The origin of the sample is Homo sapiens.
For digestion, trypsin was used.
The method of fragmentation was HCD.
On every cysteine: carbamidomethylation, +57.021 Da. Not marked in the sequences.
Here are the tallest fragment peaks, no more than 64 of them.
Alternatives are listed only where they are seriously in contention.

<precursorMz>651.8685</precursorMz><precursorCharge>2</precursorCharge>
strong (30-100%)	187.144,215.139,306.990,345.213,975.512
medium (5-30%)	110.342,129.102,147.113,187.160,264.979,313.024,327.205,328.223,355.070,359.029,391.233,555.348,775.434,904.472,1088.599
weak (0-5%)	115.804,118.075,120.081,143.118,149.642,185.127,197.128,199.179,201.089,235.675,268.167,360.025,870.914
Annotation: 147.11 (y1+ +K) | 345.21 (y3+ +PT) | 555.35 (y5+ +PI) | 775.43 (y7+ +GY) | 904.47 (y8+ +E) | 975.51 (y9+ +A) | 1088.60 (y10+ +I) | 215.14 (b2+ +TL) | 328.22 (b3+ +I) | 129.10 (y1-H2O+) | 327.21 (y3-H2O+) | 197.13 (b2-H2O+) | 187.14 (a2+) | 185.13 (IA internal)
Putative IDs:
- TLIAEGYPIPTK (99%)
PTMs: none | Calculated monoisotopic mass: 1301.7231 Da | Mass error: -0.5 ppm | Observed mass: 1301.722 Da | Residues the ladder does not order: T1-L2, G6-Y7, P8-I9, P10-T11